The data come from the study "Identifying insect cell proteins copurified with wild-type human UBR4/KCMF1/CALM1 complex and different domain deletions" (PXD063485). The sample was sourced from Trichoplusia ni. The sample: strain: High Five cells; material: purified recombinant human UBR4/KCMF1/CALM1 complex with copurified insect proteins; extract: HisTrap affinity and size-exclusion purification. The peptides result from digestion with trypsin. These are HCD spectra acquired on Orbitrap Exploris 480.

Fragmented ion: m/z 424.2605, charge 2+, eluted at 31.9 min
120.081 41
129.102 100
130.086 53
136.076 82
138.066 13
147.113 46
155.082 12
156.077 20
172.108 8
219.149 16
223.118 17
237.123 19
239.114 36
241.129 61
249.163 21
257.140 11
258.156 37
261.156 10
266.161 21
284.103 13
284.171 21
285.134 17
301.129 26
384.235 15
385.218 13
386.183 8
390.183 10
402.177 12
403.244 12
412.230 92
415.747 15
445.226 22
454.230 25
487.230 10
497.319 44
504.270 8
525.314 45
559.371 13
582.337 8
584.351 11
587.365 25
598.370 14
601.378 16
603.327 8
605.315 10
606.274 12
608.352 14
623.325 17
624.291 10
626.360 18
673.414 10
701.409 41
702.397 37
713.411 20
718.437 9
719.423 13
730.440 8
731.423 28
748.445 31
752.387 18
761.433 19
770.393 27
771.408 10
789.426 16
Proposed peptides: {"VFRLANK": "95%"}
Modified residues: none; Error: -1.3 ppm; Explained intensity: 31%; Cleavages seen: 5 of 6; Residues the ladder does not order: L4-A5
Explained peaks: 147.113 = y1; 261.156 = y2; 601.378 = y5; 748.445 = y6; 403.244 = b3; 587.365 = b5; 701.409 = b6; 129.102 = y1-H2O; 130.086 = y1-NH3; 584.351 = y5-NH3; 731.423 = y6-NH3; 219.149 = a2; 559.371 = a5; 673.414 = a6; 415.747 = prec-NH3++; 120.081 = imm F